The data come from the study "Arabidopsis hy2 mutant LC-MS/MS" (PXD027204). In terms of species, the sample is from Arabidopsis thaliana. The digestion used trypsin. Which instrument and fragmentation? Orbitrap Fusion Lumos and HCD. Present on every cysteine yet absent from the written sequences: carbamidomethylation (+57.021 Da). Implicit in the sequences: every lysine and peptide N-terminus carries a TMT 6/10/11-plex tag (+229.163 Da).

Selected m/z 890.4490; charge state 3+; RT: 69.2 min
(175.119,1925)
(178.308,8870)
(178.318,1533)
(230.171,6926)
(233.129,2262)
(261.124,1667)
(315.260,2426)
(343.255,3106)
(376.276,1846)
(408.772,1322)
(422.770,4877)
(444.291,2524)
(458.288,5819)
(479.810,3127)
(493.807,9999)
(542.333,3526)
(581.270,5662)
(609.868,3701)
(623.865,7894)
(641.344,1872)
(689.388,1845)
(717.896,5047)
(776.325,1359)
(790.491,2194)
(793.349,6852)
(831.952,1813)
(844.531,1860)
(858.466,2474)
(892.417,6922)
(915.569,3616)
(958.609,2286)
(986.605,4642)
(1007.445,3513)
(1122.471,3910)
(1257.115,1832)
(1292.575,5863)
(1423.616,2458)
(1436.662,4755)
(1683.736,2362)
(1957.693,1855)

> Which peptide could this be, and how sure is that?
KQEAAPYMGIDDVPDYNER [99%]

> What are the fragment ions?
b5 2+ 493.81; b7 2+ 623.87; cleaved tag 230.17; y7 892.42; y6 793.35; y11 1292.58; b4 2+ 458.29; y4 581.27; b9 2+ 717.90; b3 2+ 422.77; b5 986.61; y9 1122.47; b4 915.57; b6 2+ 542.33; y8 1007.45; y12 1423.62; y14 1683.74; a5 958.61; internal PY-CO 233.13; y1 175.12; b3 844.53; b8 2+ 689.39; b11 2+ 831.95; internal PY 261.12; y6-NH3 776.33

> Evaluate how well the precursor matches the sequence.
Expected m/z 890.4476; deviation +1.6 ppm.

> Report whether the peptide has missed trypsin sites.
Count: 1. Location: after K1.